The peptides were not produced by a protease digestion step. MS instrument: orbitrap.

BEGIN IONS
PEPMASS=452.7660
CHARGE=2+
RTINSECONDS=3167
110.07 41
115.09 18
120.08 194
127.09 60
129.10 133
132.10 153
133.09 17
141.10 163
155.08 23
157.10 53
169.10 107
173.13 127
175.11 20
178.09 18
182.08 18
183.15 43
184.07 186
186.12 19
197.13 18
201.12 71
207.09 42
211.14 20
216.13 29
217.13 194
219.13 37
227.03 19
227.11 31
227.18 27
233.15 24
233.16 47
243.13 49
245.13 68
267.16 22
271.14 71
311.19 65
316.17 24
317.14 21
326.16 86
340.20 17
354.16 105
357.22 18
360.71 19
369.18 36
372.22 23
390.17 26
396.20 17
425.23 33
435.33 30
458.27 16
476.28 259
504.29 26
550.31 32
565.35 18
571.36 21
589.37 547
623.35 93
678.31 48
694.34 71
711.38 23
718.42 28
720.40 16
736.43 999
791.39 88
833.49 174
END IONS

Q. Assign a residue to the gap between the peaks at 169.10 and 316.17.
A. For a gap of 147.07, the match is phenylalanine (F), with residue mass 147.07.

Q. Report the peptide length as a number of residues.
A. 8 residues long.

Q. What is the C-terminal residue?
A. Leucine or isoleucine (L/I).

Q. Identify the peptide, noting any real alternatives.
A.
- APFLSRTL (near certain, 99%)

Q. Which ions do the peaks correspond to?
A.
120.08: Imm-F
132.10: y1
141.10: a2
169.10: b2
173.13: int. LS-CO
201.12: int. LS
217.13: int. PF-CO
233.15: y2
245.13: int. PF
316.17: b3
357.22: int. LSR
372.22: y3-NH3
458.27: y4-H2O
476.28: y4
504.29: int. FLSR
571.36: y5-H2O
589.37: y5
718.42: y6-H2O
736.43: y6
833.49: y7

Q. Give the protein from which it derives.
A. Neurobeachin (NBEA, Q8NFP9), residues 1907 to 1914 (not unique: other genes encoding it, 1).

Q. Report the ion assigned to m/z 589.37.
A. m/z 589.37 is due to y5, that is, the last 5 residues (LSRTL), charge 1+.